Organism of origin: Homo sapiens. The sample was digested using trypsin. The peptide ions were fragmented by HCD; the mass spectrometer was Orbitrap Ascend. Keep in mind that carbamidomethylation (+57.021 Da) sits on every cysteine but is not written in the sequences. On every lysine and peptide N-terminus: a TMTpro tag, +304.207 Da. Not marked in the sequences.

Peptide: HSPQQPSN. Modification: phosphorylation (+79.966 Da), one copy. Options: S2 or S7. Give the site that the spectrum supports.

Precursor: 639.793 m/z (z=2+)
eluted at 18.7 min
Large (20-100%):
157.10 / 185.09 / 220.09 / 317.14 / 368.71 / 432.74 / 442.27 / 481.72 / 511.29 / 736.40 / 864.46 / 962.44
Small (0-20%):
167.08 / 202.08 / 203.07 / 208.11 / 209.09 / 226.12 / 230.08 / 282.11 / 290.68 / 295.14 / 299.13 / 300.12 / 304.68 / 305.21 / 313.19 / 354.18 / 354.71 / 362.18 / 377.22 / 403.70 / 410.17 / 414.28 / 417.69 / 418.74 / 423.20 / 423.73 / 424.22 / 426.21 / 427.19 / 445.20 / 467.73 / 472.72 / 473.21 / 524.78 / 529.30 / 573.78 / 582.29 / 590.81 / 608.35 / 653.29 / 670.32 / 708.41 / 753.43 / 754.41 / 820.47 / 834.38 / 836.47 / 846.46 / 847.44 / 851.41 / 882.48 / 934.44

Agreement with y2 at 220.09, y3 at 317.14 and b5 at 962.44 is found for S2 but not for S7. Site = S2; peptide = HS(ph)PQQPSN.

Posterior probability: 0.99
Ions assigned: [(157.10, "int. PS-28"), (167.08, "int. PS-18"), (185.09, "int. PS"), (202.08, "y2-18"), (203.07, "y2-17"), (220.09, "y2"), (226.12, "int. PQ"), (299.13, "y3-18"), (300.12, "y3-17"), (305.21, "intact tag"), (317.14, "y3"), (354.18, "int. PQQ"), (368.71, "b4-98^2"), (414.28, "a1"), (417.69, "b4^2"), (427.19, "y4-18"), (432.74, "b5-98^2"), (442.27, "b1"), (445.20, "y4"), (472.72, "b5-18^2"), (473.21, "b5-17^2"), (481.72, "b5^2"), (511.29, "b2-98"), (524.78, "b7-98^2"), (590.81, "prec-98^2"), (608.35, "b3-98"), (653.29, "y6-17"), (670.32, "y6"), (736.40, "b4-98"), (834.38, "b4"), (864.46, "b5-98"), (934.44, "a5"), (962.44, "b5")]